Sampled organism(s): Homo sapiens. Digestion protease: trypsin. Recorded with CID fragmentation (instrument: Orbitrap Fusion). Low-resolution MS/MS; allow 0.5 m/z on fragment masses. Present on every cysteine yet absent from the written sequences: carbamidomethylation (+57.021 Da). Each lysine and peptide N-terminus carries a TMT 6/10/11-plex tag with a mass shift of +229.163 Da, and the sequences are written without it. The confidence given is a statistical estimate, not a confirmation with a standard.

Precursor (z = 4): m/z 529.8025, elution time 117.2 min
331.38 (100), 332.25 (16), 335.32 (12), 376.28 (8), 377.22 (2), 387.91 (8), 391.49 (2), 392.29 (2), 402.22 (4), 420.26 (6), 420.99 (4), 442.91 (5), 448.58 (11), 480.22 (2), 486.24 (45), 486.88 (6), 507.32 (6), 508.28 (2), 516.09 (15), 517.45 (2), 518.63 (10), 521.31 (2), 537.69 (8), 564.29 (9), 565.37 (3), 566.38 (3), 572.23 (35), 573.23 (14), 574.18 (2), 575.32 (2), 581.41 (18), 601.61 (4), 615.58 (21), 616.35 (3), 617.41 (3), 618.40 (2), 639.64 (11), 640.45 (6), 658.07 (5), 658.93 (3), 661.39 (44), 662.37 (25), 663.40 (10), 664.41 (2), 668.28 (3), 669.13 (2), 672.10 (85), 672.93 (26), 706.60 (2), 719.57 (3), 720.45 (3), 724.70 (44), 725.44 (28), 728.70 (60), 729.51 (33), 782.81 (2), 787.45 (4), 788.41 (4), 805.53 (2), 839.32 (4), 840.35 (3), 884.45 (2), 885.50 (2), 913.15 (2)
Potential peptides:
1. GDP[Oxidation]GPP[Oxidation]GPPPVILPGMK (prob. 70%)
2. none of these (prob. 30%)
Precursor neutral mass: 2115.181 Da
Annotation: y4++ (331.38); b5++ (335.32); y1 (376.28); y1 isotope (377.22); b2 (402.22); y2 (507.32); y3 (564.29); y3 isotope (565.37); b4 (572.23); b4 isotope (573.23); b11++ (615.58); y10++ (639.64); y4 (661.39); y4 isotope (662.37); b12++ (672.10); y12++ (724.70); b13++ (728.70); b7 (839.32)